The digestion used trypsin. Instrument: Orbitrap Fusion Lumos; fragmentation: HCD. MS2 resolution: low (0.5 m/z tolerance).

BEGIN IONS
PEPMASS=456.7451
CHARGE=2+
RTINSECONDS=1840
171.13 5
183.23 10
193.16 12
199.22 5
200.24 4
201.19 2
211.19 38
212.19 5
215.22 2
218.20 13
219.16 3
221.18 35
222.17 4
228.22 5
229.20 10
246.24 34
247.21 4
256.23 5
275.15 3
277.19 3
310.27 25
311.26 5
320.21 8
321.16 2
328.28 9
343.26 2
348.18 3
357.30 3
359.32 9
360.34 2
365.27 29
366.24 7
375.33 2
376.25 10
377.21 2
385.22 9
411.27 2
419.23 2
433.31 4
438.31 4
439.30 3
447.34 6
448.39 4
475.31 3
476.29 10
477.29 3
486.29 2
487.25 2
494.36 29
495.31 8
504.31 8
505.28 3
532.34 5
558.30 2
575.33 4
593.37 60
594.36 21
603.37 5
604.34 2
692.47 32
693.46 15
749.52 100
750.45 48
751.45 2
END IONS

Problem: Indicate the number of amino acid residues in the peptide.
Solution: 8 residues in total.

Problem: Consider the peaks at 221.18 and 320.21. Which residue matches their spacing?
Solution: Gap of 99.03 observed, consistent with residue mass 99.07 for valine (V).

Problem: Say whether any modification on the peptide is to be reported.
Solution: Negative.

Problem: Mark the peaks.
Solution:
- a2, 193.16
- y2, 218.20
- b2, 221.18
- b3, 320.21
- y3, 365.27
- y3 13C, 366.24
- b4, 419.23
- y4-H2O, 476.29
- y4, 494.36
- y4 13C, 495.31
- y5-H2O, 575.33
- y5, 593.37
- y5 13C, 594.36
- y6, 692.47
- y6 13C, 693.46
- y7, 749.52
- y7 13C, 750.45

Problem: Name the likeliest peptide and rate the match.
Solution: YGVVEFAK
Probability correct: 0.99

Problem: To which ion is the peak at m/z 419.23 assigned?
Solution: You are looking at b4 at m/z 419.23, which corresponds to the first 4 residues (YGVV), charge 1+.